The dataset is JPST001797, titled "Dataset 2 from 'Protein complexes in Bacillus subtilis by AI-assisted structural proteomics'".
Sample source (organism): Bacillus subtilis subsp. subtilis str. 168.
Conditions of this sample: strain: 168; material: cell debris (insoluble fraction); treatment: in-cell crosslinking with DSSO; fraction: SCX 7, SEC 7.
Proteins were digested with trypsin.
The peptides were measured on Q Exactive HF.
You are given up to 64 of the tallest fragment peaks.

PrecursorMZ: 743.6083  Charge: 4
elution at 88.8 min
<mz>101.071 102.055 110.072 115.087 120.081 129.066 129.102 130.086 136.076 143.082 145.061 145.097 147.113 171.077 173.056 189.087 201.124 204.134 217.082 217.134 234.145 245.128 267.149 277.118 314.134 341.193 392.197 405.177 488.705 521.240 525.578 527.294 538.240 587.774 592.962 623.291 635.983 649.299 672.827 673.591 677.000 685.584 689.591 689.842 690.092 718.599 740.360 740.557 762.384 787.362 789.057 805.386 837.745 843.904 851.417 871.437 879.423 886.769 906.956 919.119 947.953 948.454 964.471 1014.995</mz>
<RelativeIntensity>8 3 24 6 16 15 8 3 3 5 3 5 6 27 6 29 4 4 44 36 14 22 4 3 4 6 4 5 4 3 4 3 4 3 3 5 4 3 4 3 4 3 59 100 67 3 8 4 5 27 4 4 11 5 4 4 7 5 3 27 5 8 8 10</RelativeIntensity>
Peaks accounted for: imm. Q at 101.071, imm. E at 102.055, imm. H at 110.072, imm. F at 120.081, y1-H2O at 129.102, y1-NH3 at 130.086, y1 at 147.113, a2 at 189.087, b2 at 217.082, y2 at 234.145, b3 at 314.134, int(PFF) at 392.197, int(FEQ) at 405.177, int(PFFE) at 521.240, int(PFFEQ) at 649.299, y23 4+ at 689.591, y23 4+ isotope at 689.842, y23 4+ 2nd isotope at 690.092, int(PFFEQL) at 762.384, y21 3+ at 837.745, y7 at 851.417, y15 2+ at 879.423, y22 3+ at 886.769, y23 3+ at 919.119, y16 2+ at 947.953, y16 2+ isotope at 948.454
Best candidate: TDPFFEQLVHGVLEHQDQLDEM(ox)ISK (90%)
Formula: C131H199N33O44S; Calculated monoisotopic mass: 2970.4069 Da; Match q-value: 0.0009; Species: Bacillus subtilis